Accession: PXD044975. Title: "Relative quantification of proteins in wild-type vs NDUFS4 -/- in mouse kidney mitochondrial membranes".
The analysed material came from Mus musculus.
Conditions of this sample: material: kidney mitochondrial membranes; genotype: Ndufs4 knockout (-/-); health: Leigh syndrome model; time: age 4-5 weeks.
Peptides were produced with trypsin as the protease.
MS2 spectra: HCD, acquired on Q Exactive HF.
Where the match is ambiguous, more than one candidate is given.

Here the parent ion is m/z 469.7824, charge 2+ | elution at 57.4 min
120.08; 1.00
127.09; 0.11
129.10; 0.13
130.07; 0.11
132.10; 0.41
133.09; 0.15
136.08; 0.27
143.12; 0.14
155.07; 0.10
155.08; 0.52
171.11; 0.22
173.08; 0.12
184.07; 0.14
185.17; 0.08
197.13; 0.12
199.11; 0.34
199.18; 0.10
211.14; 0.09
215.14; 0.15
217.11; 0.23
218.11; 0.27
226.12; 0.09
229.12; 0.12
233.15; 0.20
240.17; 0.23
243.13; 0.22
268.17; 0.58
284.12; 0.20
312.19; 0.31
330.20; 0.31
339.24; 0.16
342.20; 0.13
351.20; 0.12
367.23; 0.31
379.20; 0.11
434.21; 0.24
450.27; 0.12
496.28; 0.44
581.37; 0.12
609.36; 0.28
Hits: {"PGIVELPTL": 0.99}
Precursor mass error: +1.9 ppm
Explained intensity: 59%
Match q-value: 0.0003
Protein: NADH dehydrogenase [ubiquinone] 1 alpha subcomplex subunit 8 (Ndufa8, Q9DCJ5)
Position in protein: 2-10
Species: Mus musculus
Observed mass: 937.550 Da
Specificity: one end was not made by the enzyme
Order not fixed by the main ion series: P1-G2
Peak annotations: 127.09 is a2 | 132.10 is y1 | 143.12 is internal-GI-CO | 155.08 is b2 | 171.11 is internal-GI | 199.11 is internal-PT | 211.14 is internal-LP | 215.14 is y2-H2O | 229.12 is internal-VE | 233.15 is y2 | 240.17 is a3 | 243.13 is internal-EL | 268.17 is b3 | 312.19 is y3-H2O | 330.20 is y3 | 339.24 is a4 | 342.20 is internal-IVE | 367.23 is b4 | 496.28 is b5 | 581.37 is a6 | 609.36 is b6